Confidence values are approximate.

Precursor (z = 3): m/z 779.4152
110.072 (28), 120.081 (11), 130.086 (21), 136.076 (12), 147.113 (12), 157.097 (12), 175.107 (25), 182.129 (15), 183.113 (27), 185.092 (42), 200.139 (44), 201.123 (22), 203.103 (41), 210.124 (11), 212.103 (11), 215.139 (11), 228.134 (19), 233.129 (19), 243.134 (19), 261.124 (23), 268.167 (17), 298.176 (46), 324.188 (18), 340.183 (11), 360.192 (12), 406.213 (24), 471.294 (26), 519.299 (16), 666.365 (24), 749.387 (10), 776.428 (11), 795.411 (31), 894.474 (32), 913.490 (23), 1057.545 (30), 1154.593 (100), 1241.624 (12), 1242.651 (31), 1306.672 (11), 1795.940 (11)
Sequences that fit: {"QVLEAPGVHVFGELLEM[Oxidation]PNIK": 0.90}
PTMs: oxidation on M17 | Precursor mass error: -0.4 ppm | Matched intensity: 27% | Bond coverage: 5 of 20 | Order taken from the database: Q1-V2, L3-A5, P6-V10, F11-M17, P18-I20
Annotation: [(110.072, "Imm-H"), (120.081, "Imm-F"), (130.086, "y1-17"), (147.113, "y1"), (200.139, "a2"), (210.124, "b2-18"), (228.134, "b2"), (324.188, "b3-17"), (471.294, "y4"), (776.428, "b8-18"), (913.490, "b9-18"), (1306.672, "y11"), (1795.940, "y16")]

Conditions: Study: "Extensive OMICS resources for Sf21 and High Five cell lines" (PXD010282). Organisms in this study: Spodoptera frugiperda and Trichoplusia ni. The sample: strain: Sf21; material: cells; extract: tryptic peptides, high pH reversed-phase prefractionated; method: MaxQuant Andromeda peak list, HCD FTMS. Cleaved with trypsin. Fragment m/z values are singly charged equivalents where a charge could be assigned, and as recorded otherwise.